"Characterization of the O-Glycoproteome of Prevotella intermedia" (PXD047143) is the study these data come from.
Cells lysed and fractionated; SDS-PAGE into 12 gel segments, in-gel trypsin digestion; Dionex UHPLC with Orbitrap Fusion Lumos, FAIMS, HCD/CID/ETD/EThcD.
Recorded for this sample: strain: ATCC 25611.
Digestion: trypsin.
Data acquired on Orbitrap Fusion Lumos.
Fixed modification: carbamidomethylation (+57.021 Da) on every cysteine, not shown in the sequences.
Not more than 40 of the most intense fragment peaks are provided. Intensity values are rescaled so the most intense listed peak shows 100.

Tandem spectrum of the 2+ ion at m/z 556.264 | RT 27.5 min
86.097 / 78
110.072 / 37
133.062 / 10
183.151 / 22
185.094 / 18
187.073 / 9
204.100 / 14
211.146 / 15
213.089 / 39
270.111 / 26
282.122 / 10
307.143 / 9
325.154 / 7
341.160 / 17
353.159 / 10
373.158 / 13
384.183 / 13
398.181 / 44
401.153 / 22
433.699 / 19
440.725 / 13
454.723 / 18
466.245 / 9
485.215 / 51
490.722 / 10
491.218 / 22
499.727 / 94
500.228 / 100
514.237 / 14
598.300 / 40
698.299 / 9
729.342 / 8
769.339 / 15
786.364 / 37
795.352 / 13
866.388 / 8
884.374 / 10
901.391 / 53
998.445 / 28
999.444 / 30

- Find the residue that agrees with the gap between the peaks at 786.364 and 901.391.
  Between the peaks lies a gap of 115.027, matching aspartate (D), for which the residue mass is 115.027.

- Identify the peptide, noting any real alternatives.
  IPDGMISGHAN
Reliability: 99%
Not ruled out: -

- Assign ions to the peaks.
  86.097 is imm. L/I, 110.072 is imm. H, 133.062 is y1, 183.151 is a2, 185.094 is internal-PD-CO, 187.073 is y2-NH3, 204.100 is y2, 211.146 is b2, 213.089 is internal-PD, 270.111 is internal-PDG, 282.122 is internal-SGH, 341.160 is y3, 353.159 is internal-SGHA, 398.181 is y4, 401.153 is internal-PDGM, 454.723 is b9^2, 485.215 is y5, 490.722 is y10-H2O^2, 491.218 is y10-NH3^2, 499.727 is y10^2, 500.228 is y10^2 isotope, 514.237 is b5, 598.300 is y6, 729.342 is y7, 769.339 is y8-NH3, 786.364 is y8, 901.391 is y9, 998.445 is y10, 999.444 is y10 isotope